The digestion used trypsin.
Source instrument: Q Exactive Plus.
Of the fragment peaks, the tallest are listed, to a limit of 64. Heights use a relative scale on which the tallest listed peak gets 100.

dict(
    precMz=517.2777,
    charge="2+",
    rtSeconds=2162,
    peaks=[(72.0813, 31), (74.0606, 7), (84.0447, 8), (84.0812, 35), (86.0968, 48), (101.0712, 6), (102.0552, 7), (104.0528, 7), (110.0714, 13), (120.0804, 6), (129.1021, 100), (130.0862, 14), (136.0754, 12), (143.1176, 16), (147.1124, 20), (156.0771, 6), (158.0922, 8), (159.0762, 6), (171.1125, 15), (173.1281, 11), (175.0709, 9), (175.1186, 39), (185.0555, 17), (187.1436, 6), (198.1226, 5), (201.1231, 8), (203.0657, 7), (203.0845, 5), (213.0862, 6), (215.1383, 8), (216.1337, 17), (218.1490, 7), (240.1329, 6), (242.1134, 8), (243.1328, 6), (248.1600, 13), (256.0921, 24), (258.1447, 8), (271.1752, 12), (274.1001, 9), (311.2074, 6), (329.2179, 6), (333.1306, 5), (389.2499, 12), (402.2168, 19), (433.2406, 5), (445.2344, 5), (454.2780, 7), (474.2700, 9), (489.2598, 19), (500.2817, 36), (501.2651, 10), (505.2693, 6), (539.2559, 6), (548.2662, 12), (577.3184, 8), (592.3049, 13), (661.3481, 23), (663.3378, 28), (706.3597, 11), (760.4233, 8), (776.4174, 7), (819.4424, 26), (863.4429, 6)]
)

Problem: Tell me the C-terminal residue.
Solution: K, that is, lysine.

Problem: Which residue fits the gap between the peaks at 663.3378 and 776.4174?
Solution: The distance between the peaks is 113.0796, which fits the residue mass of leucine or isoleucine (L/I), 113.0841.

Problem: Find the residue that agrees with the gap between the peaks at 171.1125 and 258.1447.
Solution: A difference of 87.0322 is observed; it matches serine (S), residue mass 87.0320.

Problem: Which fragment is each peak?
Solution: {"y1 +K": 147.1124, "y2 +A": 218.1490, "y5 +TAD": 505.2693, "y7 +GT": 663.3378, "y8 +L": 776.4174, "y9 +S": 863.4429, "b2 +VA": 171.1125, "b3 +S": 258.1447, "y1-H2O": 129.1021, "y1-NH3": 130.0862, "y2-NH3": 201.1231, "b3-H2O": 240.1329, "a2": 143.1176, "Imm-V": 72.0813, "Imm-T": 74.0606, "Imm-K-NH3": 84.0812, "Imm-L/I": 86.0968}

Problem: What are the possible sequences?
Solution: VASLGTTADAK
Confidence: 99%

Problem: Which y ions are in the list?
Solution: y1, y2, y5, y7, y8 and y9.